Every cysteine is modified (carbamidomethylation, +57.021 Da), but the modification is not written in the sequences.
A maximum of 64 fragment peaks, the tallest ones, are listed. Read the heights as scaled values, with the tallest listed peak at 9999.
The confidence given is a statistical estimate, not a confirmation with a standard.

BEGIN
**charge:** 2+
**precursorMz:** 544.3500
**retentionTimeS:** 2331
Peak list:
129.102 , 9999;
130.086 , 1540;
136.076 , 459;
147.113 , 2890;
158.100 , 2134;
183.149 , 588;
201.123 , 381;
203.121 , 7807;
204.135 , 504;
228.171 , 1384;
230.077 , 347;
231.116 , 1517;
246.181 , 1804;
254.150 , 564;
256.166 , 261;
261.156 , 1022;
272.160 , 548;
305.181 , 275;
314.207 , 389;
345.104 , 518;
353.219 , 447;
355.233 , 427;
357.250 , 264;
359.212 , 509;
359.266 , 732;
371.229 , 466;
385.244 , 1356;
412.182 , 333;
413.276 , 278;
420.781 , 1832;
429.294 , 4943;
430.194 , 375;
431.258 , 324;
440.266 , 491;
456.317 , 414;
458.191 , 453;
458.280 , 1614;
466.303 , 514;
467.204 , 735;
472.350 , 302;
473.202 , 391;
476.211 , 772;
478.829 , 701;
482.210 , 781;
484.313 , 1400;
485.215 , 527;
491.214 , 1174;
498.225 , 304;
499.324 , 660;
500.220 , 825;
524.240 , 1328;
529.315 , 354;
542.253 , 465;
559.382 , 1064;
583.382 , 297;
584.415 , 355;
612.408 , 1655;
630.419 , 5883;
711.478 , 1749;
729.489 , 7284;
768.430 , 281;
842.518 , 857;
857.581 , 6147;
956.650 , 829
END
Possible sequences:
* MVKVASLLVK: confident, 99%
Mods: none
Precursor error: +1.8 ppm
Bonds covered: 9 of 9
Protein match: Hypoxanthine-guanine phosphoribosyltransferase (HPRT1, P00492)
Location: 157-166
Neutral mass: 1086.685 Da
Order not shown by the fragments: none
Annotation: y1 = 147.113; y2 = 246.181; y3 = 359.266; y4 = 472.350; y5 = 559.382; y6 = 630.419; y7 = 729.489; y8 = 857.581; y8^2 = 429.294; y9 = 956.650; y9^2 = 478.829; b2 = 231.116; b3 = 359.212; b4 = 458.280; b5 = 529.315; b8 = 842.518; y1-H2O = 129.102; y1-NH3 = 130.086; y2-H2O = 228.171; y6-H2O = 612.408; y7-H2O = 711.478; y8-NH3^2 = 420.781; b4-H2O = 440.266; a2 = 203.121; internal SL = 201.123; internal ASL-H2O = 254.150; internal ASL = 272.160; internal SLL = 314.207; internal VASL = 371.229; internal ASLL = 385.244; internal SLLV = 413.276

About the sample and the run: This one is from Homo sapiens. Protein cleavage by trypsin. Fragmentation was done with HCD.